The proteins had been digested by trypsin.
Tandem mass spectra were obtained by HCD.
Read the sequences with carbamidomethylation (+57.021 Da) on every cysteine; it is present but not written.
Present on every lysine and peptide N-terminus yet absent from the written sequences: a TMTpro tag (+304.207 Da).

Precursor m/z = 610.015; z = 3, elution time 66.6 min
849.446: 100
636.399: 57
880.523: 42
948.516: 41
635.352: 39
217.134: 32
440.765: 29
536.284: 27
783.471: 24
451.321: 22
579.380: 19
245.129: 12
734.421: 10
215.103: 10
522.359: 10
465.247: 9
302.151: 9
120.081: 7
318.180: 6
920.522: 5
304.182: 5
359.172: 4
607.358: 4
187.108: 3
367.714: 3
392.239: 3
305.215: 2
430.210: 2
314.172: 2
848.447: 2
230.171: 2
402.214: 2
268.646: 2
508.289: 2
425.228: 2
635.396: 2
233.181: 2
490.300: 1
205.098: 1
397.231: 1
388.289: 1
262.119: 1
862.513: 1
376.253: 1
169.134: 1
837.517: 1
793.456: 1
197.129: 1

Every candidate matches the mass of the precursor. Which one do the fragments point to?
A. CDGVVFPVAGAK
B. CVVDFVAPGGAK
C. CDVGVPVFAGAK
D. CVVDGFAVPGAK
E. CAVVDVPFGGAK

Which one? E, CAVVDVPFGGAK.

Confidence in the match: confident
Peak assignments: 451.321 [y1], 522.359 [y2], 579.380 [y3], 636.399 [y4], 783.471 [y5], 392.239 [y5++], 880.523 [y6], 440.765 [y6++], 490.300 [y7++], 465.247 [b1], 536.284 [b2], 635.352 [b3], 734.421 [b4], 849.446 [b5], 948.516 [b6], 508.289 [a2], 607.358 [a3], 920.522 [a6], 169.134 [int VP-CO], 187.108 [int VD-CO], 197.129 [int VP], 205.098 [int FG], 215.103 [int VD], 217.134 [int PF-CO], 245.129 [int PF], 262.119 [int FGG], 302.151 [int PFG], 314.172 [int VVD], 359.172 [int PFGG], 430.210 [int PFGGA], 120.081 [imm. F], 305.215 [whole tag]